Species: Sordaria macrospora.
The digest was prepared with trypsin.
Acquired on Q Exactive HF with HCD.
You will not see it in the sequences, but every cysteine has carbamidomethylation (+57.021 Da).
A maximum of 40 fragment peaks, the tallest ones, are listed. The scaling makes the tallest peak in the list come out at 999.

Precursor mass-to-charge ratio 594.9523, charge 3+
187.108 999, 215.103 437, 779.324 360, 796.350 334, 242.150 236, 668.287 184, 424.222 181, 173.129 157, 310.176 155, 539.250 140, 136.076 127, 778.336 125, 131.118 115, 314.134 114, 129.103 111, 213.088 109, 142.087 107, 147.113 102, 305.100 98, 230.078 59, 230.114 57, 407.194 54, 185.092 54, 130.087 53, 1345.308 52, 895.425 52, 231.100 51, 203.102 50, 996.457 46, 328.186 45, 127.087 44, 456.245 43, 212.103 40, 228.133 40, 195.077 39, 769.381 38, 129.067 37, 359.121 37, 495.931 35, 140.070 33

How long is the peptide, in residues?
Length: 15 residues.

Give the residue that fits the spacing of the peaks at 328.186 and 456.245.
Gap: 128.059 | Match: glutamine (Q) | Residue mass: 128.059

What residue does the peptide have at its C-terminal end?
It is lysine (K).

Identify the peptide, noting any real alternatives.
DVLQTTETVQEDNYK
Reliability: 0.99

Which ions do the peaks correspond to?
mz,ion
147.113,y1
310.176,y2
424.222,y3
539.250,y4
668.287,y5
796.350,y6
895.425,y7
996.457,y8
215.103,b2
328.186,b3
456.245,b4
129.103,y1-H2O
130.087,y1-NH3
407.194,y3-NH3
778.336,y6-H2O
779.324,y6-NH3
769.381,b7-H2O
187.108,a2
185.092,TT-H2O internal
203.102,TT internal
212.103,QT-H2O internal
213.088,TE-H2O internal
228.133,VQ internal
230.078,DN internal
230.114,QT internal
231.100,TE internal
242.150,LQ internal
359.121,EDN internal
136.076,imm Y

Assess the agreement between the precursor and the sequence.
A theoretical m/z of 594.9513 puts the error at +1.8 ppm.

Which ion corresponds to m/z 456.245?
m/z 456.245 is identified as b4, representing the first 4 residues (DVLQ), charge 1+.

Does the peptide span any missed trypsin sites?
No.

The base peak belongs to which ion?
m/z 187.108 corresponds to a2, i.e. the first 2 residues (DV), charge 1+, minus CO.